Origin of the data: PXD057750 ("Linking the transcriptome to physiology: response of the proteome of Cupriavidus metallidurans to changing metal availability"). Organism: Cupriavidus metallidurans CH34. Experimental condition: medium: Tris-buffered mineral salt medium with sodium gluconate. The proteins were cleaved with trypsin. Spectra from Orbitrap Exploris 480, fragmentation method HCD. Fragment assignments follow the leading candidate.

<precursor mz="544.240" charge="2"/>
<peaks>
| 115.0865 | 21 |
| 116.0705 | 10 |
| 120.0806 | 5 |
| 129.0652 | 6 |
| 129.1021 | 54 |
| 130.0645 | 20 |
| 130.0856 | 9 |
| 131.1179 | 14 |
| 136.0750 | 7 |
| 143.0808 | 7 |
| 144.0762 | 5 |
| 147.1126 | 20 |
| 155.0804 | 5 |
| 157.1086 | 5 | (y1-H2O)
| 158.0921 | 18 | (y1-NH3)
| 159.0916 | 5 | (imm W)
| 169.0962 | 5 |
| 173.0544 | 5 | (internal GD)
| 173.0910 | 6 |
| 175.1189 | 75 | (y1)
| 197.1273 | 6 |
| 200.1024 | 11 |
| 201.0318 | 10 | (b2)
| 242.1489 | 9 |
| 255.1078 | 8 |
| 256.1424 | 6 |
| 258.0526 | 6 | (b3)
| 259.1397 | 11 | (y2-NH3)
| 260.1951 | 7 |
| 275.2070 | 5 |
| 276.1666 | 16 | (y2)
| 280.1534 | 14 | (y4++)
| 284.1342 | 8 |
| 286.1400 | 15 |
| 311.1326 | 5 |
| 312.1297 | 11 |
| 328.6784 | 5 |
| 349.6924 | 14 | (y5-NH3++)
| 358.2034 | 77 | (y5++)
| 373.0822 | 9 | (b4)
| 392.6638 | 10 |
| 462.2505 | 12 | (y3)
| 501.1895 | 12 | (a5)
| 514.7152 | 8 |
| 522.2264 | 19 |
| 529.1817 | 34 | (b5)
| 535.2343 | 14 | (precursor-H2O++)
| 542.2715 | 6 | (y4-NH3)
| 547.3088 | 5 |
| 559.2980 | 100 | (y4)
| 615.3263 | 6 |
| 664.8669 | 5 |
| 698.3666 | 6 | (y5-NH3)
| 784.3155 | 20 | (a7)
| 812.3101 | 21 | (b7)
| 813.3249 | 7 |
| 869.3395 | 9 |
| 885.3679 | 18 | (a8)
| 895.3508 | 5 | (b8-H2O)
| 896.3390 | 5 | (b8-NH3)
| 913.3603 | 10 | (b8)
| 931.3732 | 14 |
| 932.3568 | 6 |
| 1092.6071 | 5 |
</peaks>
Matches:
- C(pyrocam)GGDRPWTR [75%]